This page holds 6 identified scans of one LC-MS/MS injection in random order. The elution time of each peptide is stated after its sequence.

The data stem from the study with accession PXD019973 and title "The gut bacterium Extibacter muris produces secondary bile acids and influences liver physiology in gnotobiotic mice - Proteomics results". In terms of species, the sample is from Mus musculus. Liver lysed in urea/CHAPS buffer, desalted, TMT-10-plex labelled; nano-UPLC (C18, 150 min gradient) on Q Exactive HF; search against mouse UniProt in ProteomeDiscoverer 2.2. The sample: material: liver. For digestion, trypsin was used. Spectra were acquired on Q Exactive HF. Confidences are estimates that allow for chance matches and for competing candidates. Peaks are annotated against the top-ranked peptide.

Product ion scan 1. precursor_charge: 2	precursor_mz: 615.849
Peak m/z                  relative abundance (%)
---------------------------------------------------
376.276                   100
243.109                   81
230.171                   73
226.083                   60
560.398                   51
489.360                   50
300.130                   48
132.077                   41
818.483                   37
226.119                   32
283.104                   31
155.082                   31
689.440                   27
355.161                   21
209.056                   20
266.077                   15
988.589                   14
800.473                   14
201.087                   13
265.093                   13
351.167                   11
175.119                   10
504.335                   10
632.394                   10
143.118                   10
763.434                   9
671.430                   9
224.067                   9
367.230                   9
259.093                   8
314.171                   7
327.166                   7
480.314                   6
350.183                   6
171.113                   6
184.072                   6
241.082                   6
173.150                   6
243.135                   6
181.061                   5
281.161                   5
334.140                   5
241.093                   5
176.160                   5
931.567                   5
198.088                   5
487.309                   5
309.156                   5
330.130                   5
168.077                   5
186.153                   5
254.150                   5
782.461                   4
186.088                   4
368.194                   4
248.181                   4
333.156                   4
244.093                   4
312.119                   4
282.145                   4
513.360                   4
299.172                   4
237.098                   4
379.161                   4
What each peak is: y1+ +K[+229.1629] (376.276); y2+ +L (489.360); y3+ +A (560.398); y4+ +E (689.440); y5+ +E (818.483); y6+ +I (931.567); y7+ +G (988.589); b2+ +NQ (243.109); b3+ +G (300.130); y4-H2O+ (671.430); y5-H2O+ (800.473); b2-NH3+ (226.083); b3-NH3+ (283.104); internal-GI-CO (143.118); internal-GI (171.113); internal-QG (186.088); internal-EA (201.087); internal-EE-H2O (241.082); internal-IE (243.135); internal-EE (259.093); internal-QGI (299.172); internal-EEA-H2O (312.119); internal-EAL (314.171); internal-EEA (330.130); tag ion (230.171)
Top candidate: NQGIEEALK[+229.1629] (99%)
Elution time: 49.8 minutes

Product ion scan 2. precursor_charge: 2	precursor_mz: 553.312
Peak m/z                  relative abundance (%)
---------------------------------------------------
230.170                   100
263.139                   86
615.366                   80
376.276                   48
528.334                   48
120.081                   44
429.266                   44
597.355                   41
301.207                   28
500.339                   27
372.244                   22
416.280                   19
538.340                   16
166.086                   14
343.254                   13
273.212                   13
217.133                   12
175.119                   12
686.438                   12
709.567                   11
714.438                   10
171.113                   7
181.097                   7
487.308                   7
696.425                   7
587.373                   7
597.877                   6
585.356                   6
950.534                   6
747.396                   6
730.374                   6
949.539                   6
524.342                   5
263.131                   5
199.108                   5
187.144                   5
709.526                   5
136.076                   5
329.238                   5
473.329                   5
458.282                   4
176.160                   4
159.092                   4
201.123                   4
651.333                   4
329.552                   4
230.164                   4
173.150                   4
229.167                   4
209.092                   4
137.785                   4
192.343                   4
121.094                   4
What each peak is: y1+ +F (166.086); y2+ +P (263.139); b1+ +[+229.1629]-A (301.207); b2+ +A (372.244); b3+ +G (429.266); b4+ +V (528.334); b5+ +S (615.366); b6+ +V (714.438); b5-H2O+ (597.355); b6-H2O+ (696.425); a1+ (273.212); a4+ (500.339); a5+ (587.373); a6+ (686.438); immonium F (120.081); tag ion (230.170)
Top candidate: [+229.1629]-AAGVSVEPF (90%)
Elution time: 79.0 minutes

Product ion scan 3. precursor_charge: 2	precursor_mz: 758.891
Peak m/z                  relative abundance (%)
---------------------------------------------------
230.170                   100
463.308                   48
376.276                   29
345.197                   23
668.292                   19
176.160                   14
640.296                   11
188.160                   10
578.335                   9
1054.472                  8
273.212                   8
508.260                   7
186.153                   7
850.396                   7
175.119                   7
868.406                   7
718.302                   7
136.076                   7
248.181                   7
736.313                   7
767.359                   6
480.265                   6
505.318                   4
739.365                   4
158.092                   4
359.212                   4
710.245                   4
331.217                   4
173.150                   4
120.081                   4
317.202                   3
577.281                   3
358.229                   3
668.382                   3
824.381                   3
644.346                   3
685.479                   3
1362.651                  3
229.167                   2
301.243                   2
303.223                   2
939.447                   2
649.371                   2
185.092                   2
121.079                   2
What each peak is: y1+ +K[+229.1629] (376.276); y2+ +S (463.308); y3+ +N[+0.9840] (578.335); y4+ +A (649.371); b1+ +[+229.1629]-D (345.197); b2+ +Y (508.260); b3+ +C[+57.0215] (668.292); b4+ +V (767.359); b5+ +T (868.406); b6+ +A (939.447); b7+ +N[+0.9840] (1054.472); b5-H2O+ (850.396); a1+ (317.202); a2+ (480.265); a3+ (640.296); a4+ (739.365); immonium Y (136.076); tag ion (230.170)
Top candidate: [+229.1629]-DYC[+57.0215]VTAN[+0.9840]SK[+229.1629] (99%)
Elution time: 49.8 minutes

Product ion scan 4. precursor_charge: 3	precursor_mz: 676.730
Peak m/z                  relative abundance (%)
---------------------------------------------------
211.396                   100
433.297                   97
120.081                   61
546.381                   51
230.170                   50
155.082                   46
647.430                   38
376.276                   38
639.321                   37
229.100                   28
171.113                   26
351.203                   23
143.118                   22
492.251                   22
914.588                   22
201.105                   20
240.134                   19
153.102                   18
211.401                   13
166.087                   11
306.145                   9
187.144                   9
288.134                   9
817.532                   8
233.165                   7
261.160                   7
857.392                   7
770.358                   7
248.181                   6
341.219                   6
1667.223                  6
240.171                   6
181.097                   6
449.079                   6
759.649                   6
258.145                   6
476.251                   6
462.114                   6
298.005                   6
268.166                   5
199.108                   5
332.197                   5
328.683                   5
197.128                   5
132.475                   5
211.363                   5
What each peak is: y1+ +K[+229.1629] (376.276); y2+ +G (433.297); y3+ +L (546.381); y4+ +T (647.430); y6+ +GL (817.532); y7+ +P (914.588); b2+ +GI (171.113); b3+ +S (258.145); b5+ +AF (476.251); b2-H2O+ (153.102); b3-H2O+ (240.134); a2+ (143.118); internal-PG (155.082); internal-PT-H2O (181.097); internal-VP (197.128); internal-PT (199.108); internal-PM-CO (201.105); internal-PM (229.100); internal-FL-CO (233.165); internal-FL (261.160); internal-PGL (268.166); internal-SAF-H2O (288.134); internal-SAF (306.145); internal-AFL (332.197); immonium F (120.081); tag ion (230.170)
Top candidate: GISAFLVPMPTPGLTLGK[+229.1629] (99%)
Elution time: 106.9 minutes

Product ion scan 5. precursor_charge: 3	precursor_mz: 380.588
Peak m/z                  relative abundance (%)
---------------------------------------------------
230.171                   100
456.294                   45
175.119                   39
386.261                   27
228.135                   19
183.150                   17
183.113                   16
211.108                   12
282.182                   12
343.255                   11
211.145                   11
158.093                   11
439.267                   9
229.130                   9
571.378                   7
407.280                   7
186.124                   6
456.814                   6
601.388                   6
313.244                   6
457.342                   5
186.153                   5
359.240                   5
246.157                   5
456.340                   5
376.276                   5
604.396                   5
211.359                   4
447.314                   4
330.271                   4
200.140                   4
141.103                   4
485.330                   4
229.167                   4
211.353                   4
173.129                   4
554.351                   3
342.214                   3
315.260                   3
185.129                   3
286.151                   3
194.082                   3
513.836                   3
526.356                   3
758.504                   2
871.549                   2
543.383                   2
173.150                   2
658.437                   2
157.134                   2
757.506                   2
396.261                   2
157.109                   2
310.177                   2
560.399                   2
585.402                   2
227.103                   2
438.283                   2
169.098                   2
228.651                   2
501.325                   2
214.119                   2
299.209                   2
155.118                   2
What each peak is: y1+ +R (175.119); y2+ +A (246.157); y3+ +L (359.240); y4+ +P (456.294); y4++ (228.651); y5++ +K[+229.1629] (407.280); y6++ +V (456.814); y7++ +N (513.836); b2+ +LN (228.135); y1-H2O+ (157.109); y1-NH3+ (158.093); y2-NH3+ (229.130); y3-NH3+ (342.214); y4-H2O+ (438.283); y4-NH3+ (439.267); b2-NH3+ (211.108); b3-NH3+ (310.177); a2+ (200.140); a3+ (299.209); internal-PLA (282.182); internal-NVK[+229.1629] (571.378); tag ion (230.171)
Top candidate: LNVK[+229.1629]PLAR (99%)
Elution time: 38.9 minutes

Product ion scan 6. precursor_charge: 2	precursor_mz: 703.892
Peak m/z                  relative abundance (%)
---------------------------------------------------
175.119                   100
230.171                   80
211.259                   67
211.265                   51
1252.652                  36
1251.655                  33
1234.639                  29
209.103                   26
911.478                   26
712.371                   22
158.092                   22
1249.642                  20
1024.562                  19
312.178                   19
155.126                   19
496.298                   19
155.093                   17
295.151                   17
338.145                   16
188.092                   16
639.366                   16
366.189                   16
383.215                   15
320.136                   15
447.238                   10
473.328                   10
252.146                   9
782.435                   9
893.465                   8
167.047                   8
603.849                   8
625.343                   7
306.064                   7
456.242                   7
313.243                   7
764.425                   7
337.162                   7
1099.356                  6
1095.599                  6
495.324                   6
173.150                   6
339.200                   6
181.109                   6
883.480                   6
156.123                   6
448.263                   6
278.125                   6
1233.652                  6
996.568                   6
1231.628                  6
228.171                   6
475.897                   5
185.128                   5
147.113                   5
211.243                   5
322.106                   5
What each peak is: y1+ +R (175.119); y2+ +H (312.178); y3+ +A (383.215); y4+ +I (496.298); y5+ +E (625.343); y6+ +S (712.371); y8++ +HK[+229.1629] (603.849); y9++ +A (639.366); b3+ +EAH (338.145); b5+ +K[+229.1629]S (782.435); b6+ +E (911.478); b6++ (456.242); b7+ +I (1024.562); b8+ +A (1095.599); y1-NH3+ (158.092); y2-NH3+ (295.151); y3-NH3+ (366.189); b3-H2O+ (320.136); b5-H2O+ (764.425); b6-H2O+ (893.465); b6-H2O++ (447.238); a6+ (883.480); a7+ (996.568); internal-AH-CO (181.109); internal-IA (185.128); internal-AH (209.103); internal-HK[+229.1629] (495.324); tag ion (230.171)
Top candidate: EAHK[+229.1629]SEIAHR (99%)
Elution time: 13.9 minutes